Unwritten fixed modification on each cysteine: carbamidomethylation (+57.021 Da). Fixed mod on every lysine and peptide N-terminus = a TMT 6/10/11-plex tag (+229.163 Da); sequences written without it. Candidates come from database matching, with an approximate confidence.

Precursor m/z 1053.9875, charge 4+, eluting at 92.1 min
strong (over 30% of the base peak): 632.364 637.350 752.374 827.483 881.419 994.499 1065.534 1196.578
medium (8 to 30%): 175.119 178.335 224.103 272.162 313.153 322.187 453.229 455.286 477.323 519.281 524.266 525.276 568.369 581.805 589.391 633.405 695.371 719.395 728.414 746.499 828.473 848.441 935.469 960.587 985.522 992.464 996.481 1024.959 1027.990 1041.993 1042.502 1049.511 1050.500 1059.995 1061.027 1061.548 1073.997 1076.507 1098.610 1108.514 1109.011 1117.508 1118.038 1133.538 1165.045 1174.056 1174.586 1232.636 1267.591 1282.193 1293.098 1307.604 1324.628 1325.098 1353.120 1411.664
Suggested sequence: M(ox)AAISESNINLCGSHCGVSIGEDGPSQMALEDLAMFR (99%)
Bonds covered: 22 of 36
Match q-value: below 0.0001
Taxon: Homo sapiens
Precursor neutral mass: 4211.921 Da
Residues whose order the peaks leave open: M1-A3, I9-V18, G21-G24
Marked peaks: 175.119 y1 | 322.187 y2 | 453.229 y3 | 524.266 y4 | 637.350 y5 | 752.374 y6 | 881.419 y7 | 994.499 y8 | 1065.534 y9 | 1196.578 y10 | 1324.628 y11 | 1411.664 y12 | 519.281 b3 | 632.364 b4 | 719.395 b5 | 848.441 b6 | 935.469 b7 | 1049.511 b8 | 1073.997 b18^2+ | 1117.508 b19^2+ | 1174.056 b20^2+ | 1353.120 b24^2+ | 1307.604 y11-NH3 | 568.369 b4-CH4SO | 1108.514 b19-H2O^2+ | 1109.011 b19-NH3^2+ | 1165.045 b20-H2O^2+ | 272.162 AIS internal | 313.153 PSQ internal

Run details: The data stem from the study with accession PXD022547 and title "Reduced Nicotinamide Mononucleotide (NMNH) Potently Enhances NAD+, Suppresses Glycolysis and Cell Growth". organism=Homo sapiens. Sample conditions: material: cultured cells. Digest: trypsin. Setup: Orbitrap Fusion Lumos, HCD.